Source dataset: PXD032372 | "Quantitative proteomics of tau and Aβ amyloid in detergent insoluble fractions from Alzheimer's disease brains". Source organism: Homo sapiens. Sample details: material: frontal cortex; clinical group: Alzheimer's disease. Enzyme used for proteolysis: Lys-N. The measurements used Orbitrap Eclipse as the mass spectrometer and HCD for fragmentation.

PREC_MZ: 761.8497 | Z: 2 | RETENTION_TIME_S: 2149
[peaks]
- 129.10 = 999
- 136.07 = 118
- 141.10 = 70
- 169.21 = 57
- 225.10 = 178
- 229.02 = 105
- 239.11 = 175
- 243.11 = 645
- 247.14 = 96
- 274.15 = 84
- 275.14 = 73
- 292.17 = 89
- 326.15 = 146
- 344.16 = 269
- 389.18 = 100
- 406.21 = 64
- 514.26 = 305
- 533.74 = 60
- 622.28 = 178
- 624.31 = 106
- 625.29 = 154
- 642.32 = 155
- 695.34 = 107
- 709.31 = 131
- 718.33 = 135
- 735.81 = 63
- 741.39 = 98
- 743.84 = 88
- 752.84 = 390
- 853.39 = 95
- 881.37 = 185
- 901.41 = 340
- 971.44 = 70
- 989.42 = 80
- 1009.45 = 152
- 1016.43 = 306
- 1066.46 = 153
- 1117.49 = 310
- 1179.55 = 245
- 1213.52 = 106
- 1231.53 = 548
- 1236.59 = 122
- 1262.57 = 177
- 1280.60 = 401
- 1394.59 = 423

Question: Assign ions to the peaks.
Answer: 243.11: y2, 344.16: y3, 514.26: y5, 642.32: y6, 741.39: y7, 901.41: y8, 1117.49: y10, 1231.53: y11, 1394.59: y12, 292.17: b2, 406.21: b3, 622.28: b5, 881.37: b7, 1009.45: b8, 1066.46: b9, 533.74: b9++, 1179.55: b10, 1280.60: b11, 225.10: y2-H2O, 326.15: y3-H2O, 624.31: y6-H2O, 625.29: y6-NH3, 1213.52: y11-H2O, 274.15: b2-H2O, 275.14: b2-NH3, 389.18: b3-NH3, 1262.57: b11-H2O, 853.39: a7, 752.84: p-H2O++, 239.11: TH internal, 136.07: imm. Y

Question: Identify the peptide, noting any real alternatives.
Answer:
* KYNTDC[Carbamidomethyl]VQGLTHS: 99%

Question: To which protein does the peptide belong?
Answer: Sodium/potassium-transporting ATPase subunit alpha-3 (ATP1A3, P13637), residues 44 to 56.

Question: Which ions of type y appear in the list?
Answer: y2, y3, y5, y6, y7, y8, y10, y11 and y12.

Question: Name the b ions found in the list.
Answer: b2, b3, b5, b7, b8, b9, b10 and b11.